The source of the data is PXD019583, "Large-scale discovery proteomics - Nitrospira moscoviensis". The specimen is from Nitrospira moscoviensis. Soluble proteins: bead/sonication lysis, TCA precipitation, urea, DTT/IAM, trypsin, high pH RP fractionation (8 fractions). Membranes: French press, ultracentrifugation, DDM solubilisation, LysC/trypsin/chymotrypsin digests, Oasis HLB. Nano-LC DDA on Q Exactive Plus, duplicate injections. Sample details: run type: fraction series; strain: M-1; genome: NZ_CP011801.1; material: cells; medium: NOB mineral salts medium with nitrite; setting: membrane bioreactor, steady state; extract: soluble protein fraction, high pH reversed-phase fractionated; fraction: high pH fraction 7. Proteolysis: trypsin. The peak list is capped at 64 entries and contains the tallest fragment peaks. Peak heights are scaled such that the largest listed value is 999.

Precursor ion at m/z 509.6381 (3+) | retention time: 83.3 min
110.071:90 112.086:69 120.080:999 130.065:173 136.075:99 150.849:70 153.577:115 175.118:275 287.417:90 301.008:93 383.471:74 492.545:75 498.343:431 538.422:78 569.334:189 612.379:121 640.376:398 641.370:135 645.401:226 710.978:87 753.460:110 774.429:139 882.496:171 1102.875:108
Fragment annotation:
| m/z | ion |
|---|---|
| 112.086 | imm R-NH3 |
| 120.080 | imm F |
| 175.118 | y1 |
| 498.343 | y4 |
| 569.334 | b5 |
| 612.379 | a6 |
| 640.376 | b6 |
| 645.401 | y5 |
| 753.460 | b7 |
| 882.496 | b8 |
Peptide: RIEVAALEFPLLR (0.99)
Error: -3.6 ppm; Share of listed intensity explained: 68%; Cleavages seen: 6 of 12; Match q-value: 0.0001; From protein: Putative NAD(P)H dehydrogenase (Quinone) (NITMOv2_3927, A0A0K2GI69); Residues: 40-52; Residues the ladder does not order: R1-A5, P10-L12